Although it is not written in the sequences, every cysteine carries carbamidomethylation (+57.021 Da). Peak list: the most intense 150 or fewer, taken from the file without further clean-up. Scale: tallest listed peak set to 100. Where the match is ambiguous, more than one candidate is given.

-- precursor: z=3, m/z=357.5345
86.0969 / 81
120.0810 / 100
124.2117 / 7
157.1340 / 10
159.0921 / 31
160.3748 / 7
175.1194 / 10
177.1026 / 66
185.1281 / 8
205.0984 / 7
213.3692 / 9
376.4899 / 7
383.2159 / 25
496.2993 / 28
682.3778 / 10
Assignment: GFIAWLAHR
Conf.: 99%
Formula: C52H75N15O10; Calculated mass: 1069.5821 Da; Precursor error: -0.4 ppm; Intensity explained: 93%; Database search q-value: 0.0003; Precursor neutral mass: 1069.582 Da; Residues the ladder does not order: G1-F2, I3-A4, A7-H8
Fragment annotation: imm. L/I 86.10; imm. F 120.08; int. IA-28 157.13; imm. W 159.09; y1 175.12; a2 177.10; int. IA 185.13; b2 205.10; y3 383.22; y4 496.30; y5 682.38

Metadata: The sample was obtained from Microbacterium sp. Sample details: strain: HG3. Proteins were digested with trypsin. The experiment used Q Exactive HF as its mass spectrometer.